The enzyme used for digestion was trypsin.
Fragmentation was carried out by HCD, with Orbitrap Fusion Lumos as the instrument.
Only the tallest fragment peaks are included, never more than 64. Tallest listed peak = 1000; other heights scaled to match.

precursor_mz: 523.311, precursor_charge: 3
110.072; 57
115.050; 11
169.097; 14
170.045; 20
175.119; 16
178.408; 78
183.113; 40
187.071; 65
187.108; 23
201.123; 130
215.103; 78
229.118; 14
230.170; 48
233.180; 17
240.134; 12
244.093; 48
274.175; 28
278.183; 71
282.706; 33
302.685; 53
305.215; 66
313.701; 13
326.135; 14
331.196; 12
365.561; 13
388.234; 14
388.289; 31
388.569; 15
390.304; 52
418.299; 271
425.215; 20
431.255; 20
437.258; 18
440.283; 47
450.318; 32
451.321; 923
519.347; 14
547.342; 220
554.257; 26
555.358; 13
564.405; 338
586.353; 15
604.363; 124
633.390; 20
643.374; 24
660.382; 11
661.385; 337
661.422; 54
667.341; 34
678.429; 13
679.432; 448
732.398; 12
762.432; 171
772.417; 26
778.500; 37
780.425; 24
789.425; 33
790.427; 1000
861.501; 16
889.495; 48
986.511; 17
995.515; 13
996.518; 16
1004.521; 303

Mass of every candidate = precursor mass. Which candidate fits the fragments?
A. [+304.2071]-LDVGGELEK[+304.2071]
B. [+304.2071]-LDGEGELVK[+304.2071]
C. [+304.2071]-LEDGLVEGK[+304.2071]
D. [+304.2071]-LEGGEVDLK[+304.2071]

The answer is D.

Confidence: 0.99
Annotated peaks: 115.050: int GG | 187.071: int EG | 187.108: int VD-CO | 201.123: int EV-CO | 215.103: int VD | 229.118: int EV | 244.093: int EGG | 282.706: y2++ | 305.215: tag ion | 390.304: a1 | 418.299: b1 | 451.321: y1 | 519.347: a2 | 547.342: b2 | 564.405: y2 | 586.353: b3-H2O | 604.363: b3 | 633.390: a4 | 643.374: b4-H2O | 661.385: b4 | 661.422: y3-H2O | 679.432: y3 | 762.432: a5 | 772.417: b5-H2O | 778.500: y4 | 790.427: b5 | 861.501: a6 | 889.495: b6 | 986.511: b7-H2O | 1004.521: b7